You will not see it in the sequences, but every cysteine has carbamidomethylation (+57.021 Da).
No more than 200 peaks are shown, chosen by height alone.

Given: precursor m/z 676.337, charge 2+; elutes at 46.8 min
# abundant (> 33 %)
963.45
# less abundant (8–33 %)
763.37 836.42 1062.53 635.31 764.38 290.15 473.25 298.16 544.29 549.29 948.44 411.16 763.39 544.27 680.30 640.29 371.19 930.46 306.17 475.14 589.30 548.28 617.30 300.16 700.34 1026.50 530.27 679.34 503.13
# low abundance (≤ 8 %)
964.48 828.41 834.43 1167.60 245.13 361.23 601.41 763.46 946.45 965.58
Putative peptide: AAFVEAQSELMR
Match confidence: 99%
Competing matches: none in contention
Elemental formula: C58H94N16O19S | Calculated monoisotopic mass: 1350.6602 Da | Backbone bonds with an ion: 5 of 11 | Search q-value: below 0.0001 | From protein: Small ribosomal subunit protein bS20 (rpsT, B8GWW4) | Location: 49-60 | Protein's organism: Caulobacter vibrioides | Precursor neutral mass: 1350.659 Da | Residues the ladder does not order: A1-F3, E5-A6, E9-R12
Interpreted peaks: 245.13 [internal-LM]; 290.15 [b3]; 530.27 [y4-H2O]; 548.28 [y4]; 589.30 [b6]; 617.30 [y5-H2O]; 635.31 [y5]; 763.37 [y6]; 764.38 [y6 isotope]; 963.45 [y8]; 1062.53 [y9]

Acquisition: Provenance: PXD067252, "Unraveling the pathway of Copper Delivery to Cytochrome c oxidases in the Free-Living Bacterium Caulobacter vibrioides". Species of origin: Caulobacter vibrioides NA1000. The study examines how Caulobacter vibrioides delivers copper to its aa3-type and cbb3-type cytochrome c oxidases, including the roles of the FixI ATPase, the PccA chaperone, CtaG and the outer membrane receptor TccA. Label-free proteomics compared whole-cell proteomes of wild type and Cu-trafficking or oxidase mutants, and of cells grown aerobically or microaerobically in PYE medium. Proteins were subjected to digestion with trypsin. The mass spectrometer was timsTOF Pro.